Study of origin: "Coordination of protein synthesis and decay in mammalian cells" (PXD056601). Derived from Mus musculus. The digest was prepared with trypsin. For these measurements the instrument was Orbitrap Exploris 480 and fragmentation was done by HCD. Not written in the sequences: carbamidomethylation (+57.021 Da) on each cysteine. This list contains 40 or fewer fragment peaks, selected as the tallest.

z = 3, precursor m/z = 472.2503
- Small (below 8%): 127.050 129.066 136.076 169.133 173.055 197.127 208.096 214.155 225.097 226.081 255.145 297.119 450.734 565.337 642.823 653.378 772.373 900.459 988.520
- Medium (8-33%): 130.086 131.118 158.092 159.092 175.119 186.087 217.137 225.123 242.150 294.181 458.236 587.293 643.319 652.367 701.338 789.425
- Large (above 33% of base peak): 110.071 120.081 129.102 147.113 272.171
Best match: LQNAAQHSGTLFK
Chance of being right: 99%
Modifications: none
Chemical formula: C62H99N19O19
Theoretical neutral mass: 1413.7365 Da
Mass error: -5.2 ppm
Share of listed intensity explained: 55%
Cleavages seen: 7 of 12
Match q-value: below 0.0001
Protein match: Ras association (RalGDS/AF-6) and pleckstrin homology domains 1 (Raph1, F2Z3U3)
Species: Mus musculus
Observed mass: 1413.729 Da
Order not shown by the fragments: L1-Q2, N3-A4, A5-Q6, G9-L11
Marked peaks:
  110.071 immonium H
  120.081 immonium F
  129.102 y1-H2O
  130.086 y1-NH3
  147.113 y1
  158.092 int(NA-CO)
  186.087 int(NA)
  214.155 a2
  225.097 int(HS)
  225.123 b2-NH3
  242.150 b2
  294.181 y2
  450.734 y8-NH3^2
  565.337 y5
  642.823 y12-NH3^2
  643.319 y12-NH3^2+i
  652.367 y6
  789.425 y7
  900.459 y8-NH3
  988.520 y9